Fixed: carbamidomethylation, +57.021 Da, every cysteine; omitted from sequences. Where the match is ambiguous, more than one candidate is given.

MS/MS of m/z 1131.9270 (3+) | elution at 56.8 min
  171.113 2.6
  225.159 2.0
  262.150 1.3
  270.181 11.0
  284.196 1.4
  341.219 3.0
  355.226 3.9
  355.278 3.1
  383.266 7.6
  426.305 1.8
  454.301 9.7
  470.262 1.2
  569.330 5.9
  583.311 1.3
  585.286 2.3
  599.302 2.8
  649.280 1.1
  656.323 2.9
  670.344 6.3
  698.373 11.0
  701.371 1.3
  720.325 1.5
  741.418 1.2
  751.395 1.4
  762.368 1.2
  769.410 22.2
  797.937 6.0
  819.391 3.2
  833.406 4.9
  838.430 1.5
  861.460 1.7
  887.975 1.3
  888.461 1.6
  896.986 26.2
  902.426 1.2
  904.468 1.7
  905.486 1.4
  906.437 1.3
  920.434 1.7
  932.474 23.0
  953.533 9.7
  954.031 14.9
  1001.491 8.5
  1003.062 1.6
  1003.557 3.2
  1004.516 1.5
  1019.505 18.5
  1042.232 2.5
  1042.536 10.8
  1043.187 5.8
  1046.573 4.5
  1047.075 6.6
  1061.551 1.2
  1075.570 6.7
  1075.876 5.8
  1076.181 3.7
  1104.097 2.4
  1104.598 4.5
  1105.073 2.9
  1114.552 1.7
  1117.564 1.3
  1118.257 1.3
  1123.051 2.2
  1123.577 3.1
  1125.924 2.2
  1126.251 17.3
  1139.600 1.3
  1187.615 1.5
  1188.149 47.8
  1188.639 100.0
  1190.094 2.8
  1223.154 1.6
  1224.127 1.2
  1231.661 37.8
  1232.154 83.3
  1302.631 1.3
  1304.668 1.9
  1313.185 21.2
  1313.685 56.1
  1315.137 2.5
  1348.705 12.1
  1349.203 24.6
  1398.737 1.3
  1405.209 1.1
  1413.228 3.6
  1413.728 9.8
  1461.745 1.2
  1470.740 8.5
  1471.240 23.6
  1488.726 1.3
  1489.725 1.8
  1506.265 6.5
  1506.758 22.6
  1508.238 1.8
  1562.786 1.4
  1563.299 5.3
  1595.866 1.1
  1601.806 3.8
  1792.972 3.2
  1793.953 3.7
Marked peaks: 262.15: y2 +SR | 1398.74: y12 | 797.94: y14++ +PV | 1792.97: y16 +PT | 896.99: y16++ | 953.53: y17++ +L | 1003.06: y18++ +V | 1046.57: y19++ +S | 1104.10: y20++ +D | 1139.60: y21++ +A | 1188.15: y22++ +P | 1231.66: y23++ +S | 1313.19: y24++ +Y | 1348.71: y25++ +A | 1413.23: y26++ +E | 1470.74: y27++ +D | 1506.27: y28++ +A | 1562.79: y29++ +I | 171.11: b2 +VA | 270.18: b3 +V | 383.27: b4 +I | 454.30: b5 +A | 569.33: b6 +D | 698.37: b7 +E | 769.41: b8 +A | 932.47: b9 +Y | 1019.51: b10 +S | 1302.63: b13 +PAD | 1488.73: b15 +SV | 1601.81: b16 +L | 887.98: y16-H2O++ | 1223.15: y23-NH3++ | 1304.67: y24-NH3++ | 1461.75: y27-H2O++ | 751.40: b8-H2O | 1001.49: b10-H2O | 426.31: a5 | 741.42: a8 | 1125.92: precursor-H2O+++ | 1126.25: precursor-NH3+++ | 284.20: int. AVI | 583.31: int. PADSVL | 954.03: y17++ isotope | 1003.56: y18++ isotope | 1047.08: y19++ isotope | 1104.60: y20++ isotope | 1232.15: y23++ isotope | 1313.69: y24++ isotope | 1349.20: y25++ isotope | 1413.73: y26++ isotope | 1471.24: y27++ isotope | 1489.73: b15 isotope | 1506.76: y28++ isotope
Peptide: VAVIADEAYSPADSVLPTPVAEHSLELMLLSR [0.99]
Elemental formula: C151H245N37O49S
Calculated monoisotopic mass: 3392.7538 Da
Precursor mass error: +1.6 ppm
Matched intensity: 73%
Residues whose order the peaks leave open: V1-A2, P17-T18, P19-V20, A21-L30, S31-R32

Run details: Fragmentation | HCD. Material: synthetic peptides.